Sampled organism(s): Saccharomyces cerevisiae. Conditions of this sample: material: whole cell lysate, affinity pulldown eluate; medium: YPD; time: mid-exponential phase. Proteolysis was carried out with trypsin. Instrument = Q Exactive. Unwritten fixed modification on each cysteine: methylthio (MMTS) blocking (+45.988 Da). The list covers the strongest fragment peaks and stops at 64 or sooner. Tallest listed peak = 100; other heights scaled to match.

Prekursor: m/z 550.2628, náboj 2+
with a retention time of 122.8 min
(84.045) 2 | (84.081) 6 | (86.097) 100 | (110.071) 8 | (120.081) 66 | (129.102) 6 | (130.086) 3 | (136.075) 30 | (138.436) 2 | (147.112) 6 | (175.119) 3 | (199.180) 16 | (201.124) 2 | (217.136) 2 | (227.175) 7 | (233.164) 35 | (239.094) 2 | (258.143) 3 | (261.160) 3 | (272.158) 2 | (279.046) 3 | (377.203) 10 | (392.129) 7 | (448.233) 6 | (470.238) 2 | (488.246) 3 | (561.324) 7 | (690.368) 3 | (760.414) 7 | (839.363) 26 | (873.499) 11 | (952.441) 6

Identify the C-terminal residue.
Lysine, K.

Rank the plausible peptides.
FLCELATEK [high]

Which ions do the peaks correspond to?
m/z 147.112: y1+
m/z 377.203: y3+
m/z 561.324: y5+
m/z 690.368: y6+
m/z 839.363: y7+
m/z 952.441: y8+
m/z 261.160: b2+
m/z 129.102: y1-H2O+
m/z 130.086: y1-NH3+
m/z 258.143: y2-H2O+
m/z 272.158: y5-H2O++
m/z 233.164: a2+
m/z 279.046: int(CE)
m/z 392.129: int(LCE)
m/z 84.045: imm. E-H2O
m/z 84.081: imm. K-NH3
m/z 86.097: imm. L/I
m/z 120.081: imm. F